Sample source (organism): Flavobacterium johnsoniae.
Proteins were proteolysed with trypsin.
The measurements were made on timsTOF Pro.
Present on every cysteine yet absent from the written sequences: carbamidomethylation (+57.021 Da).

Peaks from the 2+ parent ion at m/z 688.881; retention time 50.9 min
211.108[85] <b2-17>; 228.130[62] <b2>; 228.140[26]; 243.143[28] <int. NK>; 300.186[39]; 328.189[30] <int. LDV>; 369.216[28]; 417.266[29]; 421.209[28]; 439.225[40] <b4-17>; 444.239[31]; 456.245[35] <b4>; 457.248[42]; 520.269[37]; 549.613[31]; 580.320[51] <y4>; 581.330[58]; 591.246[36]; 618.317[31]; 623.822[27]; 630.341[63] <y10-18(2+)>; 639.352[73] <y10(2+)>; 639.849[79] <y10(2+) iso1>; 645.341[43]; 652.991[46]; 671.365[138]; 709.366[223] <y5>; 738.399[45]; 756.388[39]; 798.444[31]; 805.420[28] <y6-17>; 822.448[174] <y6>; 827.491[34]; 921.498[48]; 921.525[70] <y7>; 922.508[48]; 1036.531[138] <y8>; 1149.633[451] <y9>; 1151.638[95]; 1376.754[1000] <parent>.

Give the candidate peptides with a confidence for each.
1. VQLDVLEYNKR - very high

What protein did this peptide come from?
Saccharopine dehydrogenase [NAD(+), L-lysine-forming] (SAMN05444388_102345, A0A1M5J264), residues 220 to 230 (shared; other genes: 1).

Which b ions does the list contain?
b2 and b4.

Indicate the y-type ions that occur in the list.
y4, y5, y6, y7, y8, y9 and y10.